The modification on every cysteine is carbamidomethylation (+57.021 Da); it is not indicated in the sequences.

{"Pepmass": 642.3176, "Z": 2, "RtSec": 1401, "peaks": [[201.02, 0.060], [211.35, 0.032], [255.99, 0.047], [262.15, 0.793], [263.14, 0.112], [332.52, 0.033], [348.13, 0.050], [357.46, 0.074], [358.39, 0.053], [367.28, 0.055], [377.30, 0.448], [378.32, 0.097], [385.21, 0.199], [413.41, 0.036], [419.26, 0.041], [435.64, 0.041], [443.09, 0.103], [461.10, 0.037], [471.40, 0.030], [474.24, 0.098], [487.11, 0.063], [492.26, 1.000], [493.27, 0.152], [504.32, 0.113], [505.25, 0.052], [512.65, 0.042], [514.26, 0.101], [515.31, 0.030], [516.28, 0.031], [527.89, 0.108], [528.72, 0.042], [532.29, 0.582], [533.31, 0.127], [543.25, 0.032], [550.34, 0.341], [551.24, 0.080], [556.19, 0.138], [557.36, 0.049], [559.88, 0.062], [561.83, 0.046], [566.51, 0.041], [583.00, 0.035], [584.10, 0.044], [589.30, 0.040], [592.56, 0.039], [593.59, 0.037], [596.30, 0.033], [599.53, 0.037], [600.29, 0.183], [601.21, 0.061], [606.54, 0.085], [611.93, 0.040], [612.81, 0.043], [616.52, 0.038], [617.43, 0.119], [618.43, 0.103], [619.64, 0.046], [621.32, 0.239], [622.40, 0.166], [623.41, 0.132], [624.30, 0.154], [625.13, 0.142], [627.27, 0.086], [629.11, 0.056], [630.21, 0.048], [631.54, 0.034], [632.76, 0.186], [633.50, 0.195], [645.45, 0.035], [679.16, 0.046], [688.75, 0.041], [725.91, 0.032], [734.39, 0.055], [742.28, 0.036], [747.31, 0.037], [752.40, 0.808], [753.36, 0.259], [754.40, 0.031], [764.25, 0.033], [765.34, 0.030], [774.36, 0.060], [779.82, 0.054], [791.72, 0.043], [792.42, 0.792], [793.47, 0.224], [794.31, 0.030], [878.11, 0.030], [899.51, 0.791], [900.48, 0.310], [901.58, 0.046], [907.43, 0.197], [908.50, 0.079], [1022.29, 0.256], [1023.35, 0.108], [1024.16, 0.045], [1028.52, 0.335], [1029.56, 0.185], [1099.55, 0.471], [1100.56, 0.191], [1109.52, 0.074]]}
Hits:
- ALAEFLFDDSR | secure
Modified residues: none
Molecular formula: C58H86N14O19
Monoisotopic mass: 1282.6194 Da
Mass error: +1.0 ppm
Intensity explained: 69%
Protein match: Heat shock protein HSP98 (LEL_06058, A0A168GE59)
Location: 647-657
Neutral mass: 1282.621 Da
Assignments:
- 262.15: y2
- 367.28: b4-H2O
- 377.30: y3
- 378.32: y3 isotope
- 385.21: b4
- 474.24: y4-H2O
- 492.26: y4
- 493.27: y4 isotope
- 504.32: a5
- 514.26: b5-H2O
- 515.31: b5-H2O isotope
- 532.29: b5
- 533.31: b5 isotope
- 550.34: y9^2
- 617.43: a6
- 621.32: y5-H2O
- 633.50: precursor-H2O^2
- 645.45: b6
- 734.39: y6-H2O
- 752.40: y6
- 753.36: y6 isotope
- 774.36: b7-H2O
- 792.42: b7
- 793.47: b7 isotope
- 899.51: y7
- 900.48: y7 isotope
- 907.43: b8
- 908.50: b8 isotope
- 1028.52: y8
- 1029.56: y8 isotope
- 1099.55: y9
- 1100.56: y9 isotope
- 1109.52: b10

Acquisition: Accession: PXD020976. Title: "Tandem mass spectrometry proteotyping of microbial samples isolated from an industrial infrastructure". The proteins were cleaved with trypsin. Instrument: LTQ Orbitrap. Fragment m/z values are accurate only to about 0.5.